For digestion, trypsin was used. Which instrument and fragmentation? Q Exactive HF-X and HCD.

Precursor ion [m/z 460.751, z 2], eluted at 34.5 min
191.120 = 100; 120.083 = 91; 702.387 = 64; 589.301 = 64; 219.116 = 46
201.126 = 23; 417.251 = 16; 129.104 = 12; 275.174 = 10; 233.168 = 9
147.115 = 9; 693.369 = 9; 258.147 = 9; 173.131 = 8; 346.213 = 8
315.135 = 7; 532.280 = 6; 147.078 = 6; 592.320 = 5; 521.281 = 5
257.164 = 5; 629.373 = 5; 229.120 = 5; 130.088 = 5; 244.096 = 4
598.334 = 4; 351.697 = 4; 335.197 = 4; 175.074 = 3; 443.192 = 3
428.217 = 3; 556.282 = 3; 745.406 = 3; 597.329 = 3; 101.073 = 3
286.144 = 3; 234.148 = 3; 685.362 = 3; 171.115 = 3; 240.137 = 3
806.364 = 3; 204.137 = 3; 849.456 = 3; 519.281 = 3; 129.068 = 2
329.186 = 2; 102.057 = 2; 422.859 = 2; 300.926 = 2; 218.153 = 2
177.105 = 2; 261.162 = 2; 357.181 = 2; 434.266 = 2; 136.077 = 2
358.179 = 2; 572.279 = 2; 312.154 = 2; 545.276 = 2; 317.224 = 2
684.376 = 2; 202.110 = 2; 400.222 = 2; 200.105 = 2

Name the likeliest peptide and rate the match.
AFLGDAAQK
P(correct): 99%

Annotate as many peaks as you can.
101.073	Imm-Q
120.083	Imm-F
129.104	y(1)-H2O
130.088	y(1)-NH3
147.115	y(1)
171.115	internal LG
191.120	a(2)
200.105	internal AQ
219.116	b(2)
233.168	internal FL-CO
244.096	internal GDA
257.164	y(2)-H2O
258.147	y(2)-NH3
261.162	internal FL
275.174	y(2)
286.144	internal LGD
315.135	internal GDAA
329.186	y(3)-NH3
346.213	y(3)
351.697	y(7)(2+)
357.181	internal LGDA
400.222	y(4)-NH3
417.251	y(4)
532.280	y(5)
572.279	y(6)-NH3
589.301	y(6)
684.376	y(7)-H2O
685.362	y(7)-NH3
702.387	y(7)
849.456	y(8)
Likely interfering peptide: DLTAGM(ox)IGK, charge 2, m/z 461.24; its peaks: y(2) 204.137, b(2) 229.120, y(3) 317.224, y(5) 521.281, y(6) 592.320, y(7) 693.369